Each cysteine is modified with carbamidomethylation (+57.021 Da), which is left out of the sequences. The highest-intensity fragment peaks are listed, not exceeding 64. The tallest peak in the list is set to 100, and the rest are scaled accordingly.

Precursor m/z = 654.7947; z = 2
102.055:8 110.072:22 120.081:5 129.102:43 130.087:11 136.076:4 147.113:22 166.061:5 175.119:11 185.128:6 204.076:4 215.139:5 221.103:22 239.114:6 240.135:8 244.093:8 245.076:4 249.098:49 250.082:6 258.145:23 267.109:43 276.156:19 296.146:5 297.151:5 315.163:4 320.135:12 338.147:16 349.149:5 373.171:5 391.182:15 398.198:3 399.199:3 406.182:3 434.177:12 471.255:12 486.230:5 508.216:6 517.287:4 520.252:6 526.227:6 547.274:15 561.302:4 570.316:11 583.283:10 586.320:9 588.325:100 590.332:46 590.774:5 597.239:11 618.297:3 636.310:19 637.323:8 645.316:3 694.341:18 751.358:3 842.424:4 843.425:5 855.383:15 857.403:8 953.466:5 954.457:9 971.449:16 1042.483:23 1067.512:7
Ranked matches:
1. EHANYFGVDEK | 0.99
Formula: C58H81N15O20
Monoisotopic mass: 1307.5782 Da
Precursor error: -2.6 ppm
From protein: Signal-induced proliferation-associated 1-like protein 3 (Sipa1l3, G3X9J0)
Measured neutral mass: 1307.575 Da
Residues whose order the peaks leave open: E1-H2, G7-V8
Peaks accounted for:
102.055 8 a1
110.072 22 immonium H
120.081 5 immonium F
129.102 43 y1-H2O
130.087 11 y1-NH3
136.076 4 immonium Y
147.113 22 y1
166.061 5 unassigned
175.119 11 unassigned
185.128 6 unassigned
204.076 4 unassigned
215.139 5 unassigned
221.103 22 unassigned
239.114 6 a2
240.135 8 unassigned
244.093 8 unassigned
245.076 4 internal DE
249.098 49 b2-H2O
250.082 6 unassigned
258.145 23 y2-H2O
267.109 43 b2
276.156 19 y2
296.146 5 unassigned
297.151 5 unassigned
315.163 4 unassigned
320.135 12 b3-H2O
338.147 16 b3
349.149 5 internal ANY
373.171 5 y3-H2O
391.182 15 y3
398.198 3 unassigned
399.199 3 unassigned
406.182 3 unassigned
434.177 12 b4-H2O
471.255 12 unassigned
486.230 5 y8(2+)
508.216 6 b9-H2O(2+)
517.287 4 unassigned
520.252 6 unassigned
526.227 6 unassigned
547.274 15 y5
561.302 4 unassigned
570.316 11 unassigned
583.283 10 unassigned
586.320 9 unassigned
588.325 100 unassigned
590.332 46 unassigned
590.774 5 unassigned
597.239 11 b5-H2O
618.297 3 unassigned
636.310 19 unassigned
637.323 8 unassigned
645.316 3 unassigned
694.341 18 y6
751.358 3 unassigned
842.424 4 unassigned
843.425 5 unassigned
855.383 15 unassigned
857.403 8 y7
953.466 5 unassigned
954.457 9 unassigned
971.449 16 y8
1042.483 23 y9
1067.512 7 unassigned

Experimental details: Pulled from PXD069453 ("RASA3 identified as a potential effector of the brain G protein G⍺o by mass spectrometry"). Taxon: Mus musculus. Sample details: material: whole brain lysate immunoprecipitate; treatment: control IgG IP; extract: gel plug in-gel tryptic digest. Digestion enzyme: trypsin. Instrument of acquisition: Q Exactive Plus.